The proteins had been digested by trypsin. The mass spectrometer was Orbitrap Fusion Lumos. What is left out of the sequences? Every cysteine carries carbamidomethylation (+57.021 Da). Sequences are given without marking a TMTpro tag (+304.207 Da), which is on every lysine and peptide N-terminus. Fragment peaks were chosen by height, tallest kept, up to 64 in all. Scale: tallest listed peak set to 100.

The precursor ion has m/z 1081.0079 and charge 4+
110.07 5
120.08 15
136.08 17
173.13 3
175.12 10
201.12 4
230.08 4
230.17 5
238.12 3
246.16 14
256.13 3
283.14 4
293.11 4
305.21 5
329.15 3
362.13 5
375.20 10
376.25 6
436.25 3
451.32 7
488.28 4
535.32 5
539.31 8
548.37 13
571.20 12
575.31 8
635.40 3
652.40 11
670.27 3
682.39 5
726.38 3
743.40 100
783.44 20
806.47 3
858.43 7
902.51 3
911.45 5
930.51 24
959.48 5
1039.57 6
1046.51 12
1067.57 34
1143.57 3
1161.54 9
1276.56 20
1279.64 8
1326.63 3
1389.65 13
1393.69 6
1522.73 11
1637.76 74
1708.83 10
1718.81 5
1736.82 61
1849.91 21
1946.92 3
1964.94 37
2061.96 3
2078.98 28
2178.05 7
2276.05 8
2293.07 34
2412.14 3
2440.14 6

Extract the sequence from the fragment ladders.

Precursor: m/z 1081.0079; charge: 4+; neutral mass: 4320.002 Da.

y fragments, read from the C-terminus, starting with one water and one proton (19.018):
y1 175.12: +156.10 = R
y2 246.16: +71.04 = A
y3 375.20: +129.04 = E
y4 488.28: +113.08 = L/I
y5 575.31: +87.03 = S
y7 743.40: +168.09 = a gap that may be A + P (this step gives no order)
y8 858.43: +115.03 = D
y9 959.48: +101.05 = T
y10 1046.51: +87.03 = S
y11 1161.54: +115.03 = D
y12 1276.56: +115.02 = D
y13 1389.65: +113.09 = L/I
y? 1718.81: +329.16 = a gap (residues unknown)
From the last y ion to the intact peptide (MH+): 2602.20 = a gap (residues unknown)

Reading from the N-terminal end, the b series starts at a proton (1.007):
b1 376.25: +375.24 = A with the terminal +304.21
b2 539.31: +163.06 = Y
b3 652.40: +113.09 = L/I
b4 783.44: +131.04 = M
b5 930.51: +147.07 = F
b6 1067.57: +137.06 = H
b8 1279.64: +212.07 = a gap that may be D + P (this step gives no order)
b9 1393.69: +114.05 = N
b10 1522.73: +129.04 = E
b11 1637.76: +115.03 = D
b12 1736.82: +99.06 = V
b13 1849.91: +113.09 = L/I
b14 1964.94: +115.03 = D
b15 2078.98: +114.04 = N
b16 2178.05: +99.07 = V
b17 2293.07: +115.02 = D
b18 2440.14: +147.07 = F

b 2440.14 plus y 1718.81 differs from the neutral mass plus two protons by 163.07 = Y

These steps get as far as AYLMFH(212.07 Da)NEDVLDNVDFY(329.16 Da)LDDSTD(168.09 Da)SLEAR, leaving the gaps open. Leu and Ile weigh the same, so both are written L.

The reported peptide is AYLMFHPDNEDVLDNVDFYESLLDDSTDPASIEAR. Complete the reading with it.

212.07 Da is PD, whose residues add up to 212.080.
329.16 Da is ESL, whose residues add up to 329.159.
168.09 Da is PA, whose residues add up to 168.090.
Its calculated mass is 4320.002 Da, and the precursor gives 4320.002.

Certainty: high
Peak identities: y7 = 743.40, b11 = 1637.76, b12 = 1736.82, b14 = 1964.94, b17 = 2293.07, b6 = 1067.57, b15 = 2078.98, b5 = 930.51, b13 = 1849.91, b4 = 783.44, y12 = 1276.56, Imm-Y = 136.08, Imm-F = 120.08, y2 = 246.16, y13 = 1389.65, y10 = 1046.51, internal PDNED = 571.20, b3 = 652.40, b10 = 1522.73, y1 = 175.12, a12 = 1708.83, y3 = 375.20, y11 = 1161.54, b17-17 = 2276.05, b2 = 539.31, b8 = 1279.64, y5 = 575.31, y8 = 858.43, b16 = 2178.05, b1 = 376.25, a6 = 1039.57, b18 = 2440.14, b9 = 1393.69, y9 = 959.48, y16 = 1718.81, Imm-H = 110.07, intact tag = 305.21, y4 = 488.28, internal DN = 230.08, internal YE = 293.11, internal SL = 201.12, b15-17 = 2061.96, a5 = 902.51, internal PAS-18 = 238.12, a18 = 2412.14, internal PDNEDV = 670.27, internal DNV = 329.15, internal SL-28 = 173.13, b14-18 = 1946.92, y7-17 = 726.38, internal PAS = 256.13